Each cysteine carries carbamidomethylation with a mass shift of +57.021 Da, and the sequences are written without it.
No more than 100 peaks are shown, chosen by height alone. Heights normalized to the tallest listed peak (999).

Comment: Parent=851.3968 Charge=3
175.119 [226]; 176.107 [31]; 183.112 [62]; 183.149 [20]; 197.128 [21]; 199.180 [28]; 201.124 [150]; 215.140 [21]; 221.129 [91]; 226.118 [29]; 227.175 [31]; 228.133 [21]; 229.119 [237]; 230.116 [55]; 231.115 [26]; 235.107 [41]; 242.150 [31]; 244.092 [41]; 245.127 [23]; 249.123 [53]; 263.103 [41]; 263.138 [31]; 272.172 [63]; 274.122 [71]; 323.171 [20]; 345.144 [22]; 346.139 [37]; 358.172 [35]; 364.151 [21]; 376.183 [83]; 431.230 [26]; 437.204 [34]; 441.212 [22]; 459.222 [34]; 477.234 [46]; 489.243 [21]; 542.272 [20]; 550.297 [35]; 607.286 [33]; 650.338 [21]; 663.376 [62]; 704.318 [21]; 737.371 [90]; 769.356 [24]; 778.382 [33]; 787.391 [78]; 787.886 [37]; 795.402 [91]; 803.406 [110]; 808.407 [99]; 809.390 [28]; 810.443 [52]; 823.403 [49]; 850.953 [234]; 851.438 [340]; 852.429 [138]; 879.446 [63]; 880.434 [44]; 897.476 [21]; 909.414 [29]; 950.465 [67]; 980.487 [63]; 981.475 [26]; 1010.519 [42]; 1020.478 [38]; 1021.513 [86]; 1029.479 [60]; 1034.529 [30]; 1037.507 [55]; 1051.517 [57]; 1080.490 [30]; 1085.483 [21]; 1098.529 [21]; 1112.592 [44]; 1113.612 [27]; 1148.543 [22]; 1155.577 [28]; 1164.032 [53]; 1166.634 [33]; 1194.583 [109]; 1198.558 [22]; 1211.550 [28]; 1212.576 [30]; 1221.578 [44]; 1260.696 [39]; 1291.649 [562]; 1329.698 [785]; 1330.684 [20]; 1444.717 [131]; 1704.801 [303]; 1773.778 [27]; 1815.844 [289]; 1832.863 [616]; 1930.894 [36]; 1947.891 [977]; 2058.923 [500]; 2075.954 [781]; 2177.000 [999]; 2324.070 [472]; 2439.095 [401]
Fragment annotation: 175.119 is y1, 199.180 is internal-LL-CO, 201.124 is a2, 221.129 is internal-FT-CO, 227.175 is internal-LL, 229.119 is b2, 231.115 is internal-FT-H2O, 235.107 is internal-DF-CO, 244.092 is internal-QD, 249.123 is internal-FT, 263.103 is internal-DF, 346.139 is internal-DFT-H2O, 358.172 is b3-H2O, 364.151 is internal-DFT, 376.183 is b3, 459.222 is b4-H2O, 477.234 is b4, 550.297 is y4, 663.376 is y5, 778.382 is y12-H2O++, 787.391 is y12++, 787.886 is y12++ isotope, 810.443 is y6, 1010.519 is y8, 1029.479 is y16-H2O++, 1080.490 is y17-NH3++, 1166.634 is y9, 1211.550 is y19-NH3++, 1329.698 is y10, 1444.717 is y11, 1704.801 is y13, 1815.844 is y14-NH3, 1832.863 is y14, 1947.891 is y15, 2058.923 is y16-NH3, 2075.954 is y16, 2177.000 is y17, 2324.070 is y18, 2439.095 is y19
Putative peptide: LDFTQDQMEDYREAFLLFDR [firm, 99%]
Theoretical neutral mass: 2551.1689 Da
Error: -0.1 ppm
Intensity explained: 69%
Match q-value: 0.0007
Protein: Myosin, light chain 1, alkali; skeletal, fast (myl1, Q6P0G6)
Organism: Danio rerio

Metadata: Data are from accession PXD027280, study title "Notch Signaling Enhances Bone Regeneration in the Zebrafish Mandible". Sampled organism(s): Danio rerio. Homogenized mandible tissue protein (200 µg) digested by FASP with LysC and trypsin, C18 desalted; nanoUPLC 180 min reversed-phase gradient on Q Exactive HF, positive ESI, Top15 data-dependent HCD. Experimental condition: material: regenerating mandible tissue. Digestion: trypsin. Which instrument? Q Exactive HF. Multiply charged fragments may be listed at their singly charged m/z, since the data were charge-deconvoluted.